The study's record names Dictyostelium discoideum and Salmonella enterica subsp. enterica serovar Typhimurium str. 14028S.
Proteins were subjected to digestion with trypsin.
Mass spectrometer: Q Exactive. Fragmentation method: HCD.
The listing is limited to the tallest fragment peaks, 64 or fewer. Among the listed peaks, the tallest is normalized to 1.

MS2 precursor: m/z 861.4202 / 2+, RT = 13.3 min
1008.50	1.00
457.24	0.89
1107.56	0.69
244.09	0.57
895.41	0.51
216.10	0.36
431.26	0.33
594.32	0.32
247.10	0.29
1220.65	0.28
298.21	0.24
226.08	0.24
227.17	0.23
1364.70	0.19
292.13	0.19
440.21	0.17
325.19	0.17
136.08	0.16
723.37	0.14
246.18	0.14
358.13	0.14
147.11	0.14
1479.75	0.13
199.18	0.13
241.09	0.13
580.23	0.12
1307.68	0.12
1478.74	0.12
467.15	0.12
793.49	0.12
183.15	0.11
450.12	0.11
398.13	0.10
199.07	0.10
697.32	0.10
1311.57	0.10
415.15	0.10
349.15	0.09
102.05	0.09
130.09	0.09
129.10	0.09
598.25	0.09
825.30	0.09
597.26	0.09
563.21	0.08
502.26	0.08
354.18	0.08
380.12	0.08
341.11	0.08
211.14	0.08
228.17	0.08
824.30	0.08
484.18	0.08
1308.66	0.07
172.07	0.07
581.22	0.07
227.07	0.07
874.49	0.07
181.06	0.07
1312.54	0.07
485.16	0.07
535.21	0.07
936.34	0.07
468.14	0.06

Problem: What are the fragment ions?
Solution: [(147.11, "y1"), (246.18, "y2"), (431.26, "y4"), (594.32, "y5"), (723.37, "y6"), (895.41, "y7"), (1008.50, "y8"), (1107.56, "y9"), (1220.65, "y10"), (1307.68, "y11"), (1364.70, "y12"), (1478.74, "y13"), (244.09, "b2"), (358.13, "b3"), (129.10, "y1-18"), (130.09, "y1-17"), (226.08, "b2-18"), (227.07, "b2-17"), (341.11, "b3-17"), (398.13, "b4-17"), (484.18, "b5-18"), (485.16, "b5-17"), (597.26, "b6-18"), (598.25, "b6-17"), (697.32, "b7-17"), (216.10, "a2"), (172.07, "int NG"), (349.15, "int YGQ"), (102.05, "imm E"), (136.08, "imm Y"), (1479.75, "y13+i")]

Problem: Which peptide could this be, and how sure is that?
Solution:
* NENGSLVLD[+57.0215]EYGQVK	85%

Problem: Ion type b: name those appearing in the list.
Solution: b2 and b3.